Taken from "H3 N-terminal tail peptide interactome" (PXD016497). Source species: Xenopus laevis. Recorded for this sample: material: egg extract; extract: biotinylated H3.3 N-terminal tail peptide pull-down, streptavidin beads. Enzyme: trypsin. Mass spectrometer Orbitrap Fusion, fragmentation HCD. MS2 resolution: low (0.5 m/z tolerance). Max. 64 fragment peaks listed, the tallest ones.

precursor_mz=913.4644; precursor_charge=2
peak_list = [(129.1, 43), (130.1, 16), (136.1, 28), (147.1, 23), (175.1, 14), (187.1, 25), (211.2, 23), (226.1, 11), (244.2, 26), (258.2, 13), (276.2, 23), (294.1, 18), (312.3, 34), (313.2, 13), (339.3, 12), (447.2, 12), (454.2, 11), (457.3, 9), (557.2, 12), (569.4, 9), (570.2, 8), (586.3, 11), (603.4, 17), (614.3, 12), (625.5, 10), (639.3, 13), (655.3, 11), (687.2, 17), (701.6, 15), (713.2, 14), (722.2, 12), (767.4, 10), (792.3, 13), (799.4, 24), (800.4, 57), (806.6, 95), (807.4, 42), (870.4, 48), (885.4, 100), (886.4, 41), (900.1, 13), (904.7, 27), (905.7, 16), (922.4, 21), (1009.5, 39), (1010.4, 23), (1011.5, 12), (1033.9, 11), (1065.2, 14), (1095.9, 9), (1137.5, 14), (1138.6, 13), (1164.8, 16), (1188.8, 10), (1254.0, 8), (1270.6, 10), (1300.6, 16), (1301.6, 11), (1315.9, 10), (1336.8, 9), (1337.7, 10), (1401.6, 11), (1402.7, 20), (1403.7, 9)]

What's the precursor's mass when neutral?
Using (m/z − 1.00728) × 2, the mass is 1824.914 Da.

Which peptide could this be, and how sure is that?
- DVPITYKGPTDSYIEK | secure, 99%

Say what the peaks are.
147.1 y1
276.2 y2
639.3 y5
1009.5 y9
1137.5 y10
569.4 y10(2+)
1300.6 y11
1401.6 y12
701.6 y12(2+)
806.6 y14(2+)
312.3 b3
129.1 y1-18
258.2 y2-18
294.1 b3-18
799.4 b7-18
800.4 b7-17
187.1 a2
904.7 prec-18(2+)
136.1 immonium Y
1010.4 y9+i
1138.6 y10+i
1301.6 y11+i

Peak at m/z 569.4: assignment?
mz=569.4; ion=y10(2+); description=the last 10 residues (KGPTDSYIEK), charge 2+

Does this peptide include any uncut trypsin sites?
1 missed: after K7.

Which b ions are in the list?
b3.